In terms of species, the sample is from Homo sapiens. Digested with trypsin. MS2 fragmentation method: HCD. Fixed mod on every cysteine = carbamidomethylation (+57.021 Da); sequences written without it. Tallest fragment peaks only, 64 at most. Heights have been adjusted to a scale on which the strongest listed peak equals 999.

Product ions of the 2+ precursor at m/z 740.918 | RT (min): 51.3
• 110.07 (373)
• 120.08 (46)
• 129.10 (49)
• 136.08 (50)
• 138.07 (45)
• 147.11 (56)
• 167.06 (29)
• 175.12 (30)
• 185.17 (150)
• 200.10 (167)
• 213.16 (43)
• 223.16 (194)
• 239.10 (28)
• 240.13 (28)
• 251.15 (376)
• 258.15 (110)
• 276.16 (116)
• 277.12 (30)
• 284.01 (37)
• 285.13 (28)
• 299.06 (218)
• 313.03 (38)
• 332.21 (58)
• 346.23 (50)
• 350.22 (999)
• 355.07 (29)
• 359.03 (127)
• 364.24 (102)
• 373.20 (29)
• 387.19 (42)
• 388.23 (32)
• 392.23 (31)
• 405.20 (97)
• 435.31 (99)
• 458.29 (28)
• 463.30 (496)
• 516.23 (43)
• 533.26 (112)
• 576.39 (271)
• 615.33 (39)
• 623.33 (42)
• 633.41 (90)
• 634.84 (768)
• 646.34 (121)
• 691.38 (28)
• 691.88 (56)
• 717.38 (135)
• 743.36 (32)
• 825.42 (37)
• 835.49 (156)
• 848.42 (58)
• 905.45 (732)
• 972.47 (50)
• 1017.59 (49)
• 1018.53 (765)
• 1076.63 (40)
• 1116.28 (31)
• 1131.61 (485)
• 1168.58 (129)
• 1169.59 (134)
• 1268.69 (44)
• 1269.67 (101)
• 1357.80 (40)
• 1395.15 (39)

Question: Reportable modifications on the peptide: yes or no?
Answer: No.

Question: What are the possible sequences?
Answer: VLHLIGMALQEEK [99%]

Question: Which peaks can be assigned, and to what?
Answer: imm. H 110.07, y1-H2O 129.10, y1 147.11, a2 185.17, b2 213.16, internal LH-CO 223.16, internal LH 251.15, y2-H2O 258.15, y2 276.16, b3-H2O 332.21, b3 350.22, internal LHL 364.24, y3-H2O 387.19, y3 405.20, a4 435.31, b4 463.30, y4-NH3 516.23, y4 533.26, b5 576.39, b6 633.41, y11++ 634.84, y5 646.34, y12++ 691.38, y6 717.38, b8 835.49, y7 848.42, y8 905.45, y9 1018.53, b10 1076.63, y10 1131.61, y11 1268.69

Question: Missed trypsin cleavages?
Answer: Missed sites: 0.

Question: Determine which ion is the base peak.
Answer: The peak at m/z 350.22 is the ion b3, which here means the first 3 residues (VLH), charge 1+.